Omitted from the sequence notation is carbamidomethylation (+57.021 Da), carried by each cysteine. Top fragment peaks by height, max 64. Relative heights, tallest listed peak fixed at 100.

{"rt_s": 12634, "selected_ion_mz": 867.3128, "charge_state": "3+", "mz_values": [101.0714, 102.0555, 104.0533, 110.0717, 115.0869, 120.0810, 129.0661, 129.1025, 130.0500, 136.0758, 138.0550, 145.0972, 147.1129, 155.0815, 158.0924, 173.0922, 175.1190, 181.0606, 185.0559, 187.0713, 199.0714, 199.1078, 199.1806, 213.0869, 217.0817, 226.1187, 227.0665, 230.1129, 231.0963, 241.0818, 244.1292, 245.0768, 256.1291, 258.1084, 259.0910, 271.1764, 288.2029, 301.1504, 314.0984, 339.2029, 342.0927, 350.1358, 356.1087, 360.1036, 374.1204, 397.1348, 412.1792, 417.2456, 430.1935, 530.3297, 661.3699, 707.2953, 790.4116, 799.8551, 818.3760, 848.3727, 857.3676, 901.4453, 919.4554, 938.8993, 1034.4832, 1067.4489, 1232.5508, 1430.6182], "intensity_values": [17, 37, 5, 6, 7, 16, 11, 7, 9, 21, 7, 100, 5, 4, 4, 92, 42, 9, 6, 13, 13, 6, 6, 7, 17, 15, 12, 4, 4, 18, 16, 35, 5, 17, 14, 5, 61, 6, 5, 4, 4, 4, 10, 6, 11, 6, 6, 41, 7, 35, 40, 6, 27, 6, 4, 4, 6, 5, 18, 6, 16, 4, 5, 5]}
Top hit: TAAGEYDS[+79.9663]VS[+79.9663]ES[+79.9663]EDEEMLEIR - 70% or TAAGEY[+79.9663]DS[+79.9663]VSES[+79.9663]EDEEMLEIR - 15% or TAAGEY[+79.9663]DSVS[+79.9663]ES[+79.9663]EDEEMLEIR - 5%
Positional isomers that this scan does not fully resolve.
Protein's organism: Homo sapiens
Neutral mass: 2598.917 Da
Explained peaks (first sequence): 145.0972: a2+, 173.0922: b2+, 288.2029: y2+, 175.1190: y1+, 417.2456: y3+, 661.3699: y5+, 102.0555: E immonium, 530.3297: y4+, 245.0768: internal ED, 790.4116: y6+, 136.0758: Y immonium, 241.0818: internal EE-H2O, 919.4554: y7+, 217.0817: internal ED-CO, 258.1084: internal AGE, 101.0714: internal AG-CO, 244.1292: b3+, 1034.4832: y8+, 226.1187: b3-H2O+, 259.0910: internal EE, 187.0713: internal GE, 227.0665: internal ED-H2O, 129.0661: internal AG, 374.1204: internal EDE, 356.1087: internal EDE-H2O, 430.1935: b5+, 301.1504: b4+, 412.1792: b5-H2O+, 104.0533: M immonium, 1232.5508: y10-H3PO4+, 271.1764: y2-NH3+, 901.4453: y7-H2O+, 231.0963: internal EE-CO, 158.0924: y1-NH3+, 155.0815: b2-H2O+, 350.1358: internal GEY

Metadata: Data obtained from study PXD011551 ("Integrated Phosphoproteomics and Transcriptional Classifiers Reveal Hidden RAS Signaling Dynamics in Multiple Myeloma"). Source species: Homo sapiens. Recorded for this sample: health: multiple myeloma; strain: AMO-1; extract: phosphopeptide enrichment (Fe3+-IMAC). Protease for the digest: trypsin. Mass spectrometer: Q Exactive Plus. Fragmentation method: HCD.